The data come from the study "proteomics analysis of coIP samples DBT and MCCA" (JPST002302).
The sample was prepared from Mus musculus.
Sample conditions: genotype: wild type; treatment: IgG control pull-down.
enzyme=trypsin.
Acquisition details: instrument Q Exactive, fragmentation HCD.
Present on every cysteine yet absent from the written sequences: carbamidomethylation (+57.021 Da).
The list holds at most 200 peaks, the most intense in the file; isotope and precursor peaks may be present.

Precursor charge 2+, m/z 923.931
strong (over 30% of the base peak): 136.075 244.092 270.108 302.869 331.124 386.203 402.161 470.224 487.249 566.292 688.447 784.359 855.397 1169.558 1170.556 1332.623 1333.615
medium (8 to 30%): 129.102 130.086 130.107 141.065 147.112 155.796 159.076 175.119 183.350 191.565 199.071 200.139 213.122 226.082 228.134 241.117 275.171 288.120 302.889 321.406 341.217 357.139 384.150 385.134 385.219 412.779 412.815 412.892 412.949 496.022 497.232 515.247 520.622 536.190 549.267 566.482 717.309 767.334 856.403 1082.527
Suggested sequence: ASENIYSNLAW[+31.9898]YQQK
ID confidence: 90%
Runners-up: none
PTMs: dioxidation on W11
Formula: C82H119N21O28
Matched intensity: 72%
Backbone bonds with an ion: 11 of 14
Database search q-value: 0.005
Observed mass: 1845.847 Da
Peaks accounted for:
129.10: y(1)-H2O
130.09: y(1)-NH3
136.08: Y immonium
141.07: b(2)-H2O
147.11: y(1)
159.08: b(2)
200.14: int NI-CO
226.08: int EN-H2O
228.13: int NI
244.09: int EN
270.11: b(3)-H2O
275.17: y(2)
288.12: b(3)
331.12: int SEN
384.15: b(4)-H2O
385.13: b(4)-NH3
385.22: y(3)-H2O
386.20: y(3)-NH3
402.16: b(4)
487.25: a(5)
497.23: b(5)-H2O
515.25: b(5)
549.27: y(4)-NH3
566.29: y(4)
767.33: y(5)-NH3
784.36: y(5)
855.40: y(6)
856.40: y(6) M+1
1082.53: y(8)
1169.56: y(9)
1170.56: y(9) M+1
1332.62: y(10)
1333.62: y(10) M+1